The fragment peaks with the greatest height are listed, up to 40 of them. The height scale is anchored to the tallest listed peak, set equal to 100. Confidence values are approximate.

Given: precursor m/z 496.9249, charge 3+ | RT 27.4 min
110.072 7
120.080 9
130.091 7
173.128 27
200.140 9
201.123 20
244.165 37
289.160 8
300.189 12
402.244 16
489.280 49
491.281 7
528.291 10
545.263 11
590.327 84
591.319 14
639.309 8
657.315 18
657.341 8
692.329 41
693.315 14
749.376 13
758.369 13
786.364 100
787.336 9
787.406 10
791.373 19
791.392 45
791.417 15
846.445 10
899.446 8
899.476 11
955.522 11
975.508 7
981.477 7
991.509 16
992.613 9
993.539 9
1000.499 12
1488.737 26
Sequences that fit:
1) ERLEEEITSLNR (confidence 0.99)
Modified residues: none
Calculated monoisotopic mass: 1487.7580 Da
Precursor mass error: -3.4 ppm
Explained intensity: 41%
Cleavages seen: 6 of 11
Neutral mass: 1487.753 Da
Residues whose order the peaks leave open: E1-E5, N11-R12
What each peak is: 289.160 -> y_2+, 402.244 -> y_3+, 489.280 -> y_4+, 590.327 -> y_5+, 657.315 -> b_5+, 786.364 -> b_6+, 899.446 -> b_7+, 1000.499 -> b_8+, 639.309 -> b_5-H2O+, 758.369 -> a_6+

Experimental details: The sample was taken from Schistosoma haematobium. Sample details: strain: Egyptian strain. Enzyme used for proteolysis: trypsin. The peptides were measured on TripleTOF 5600.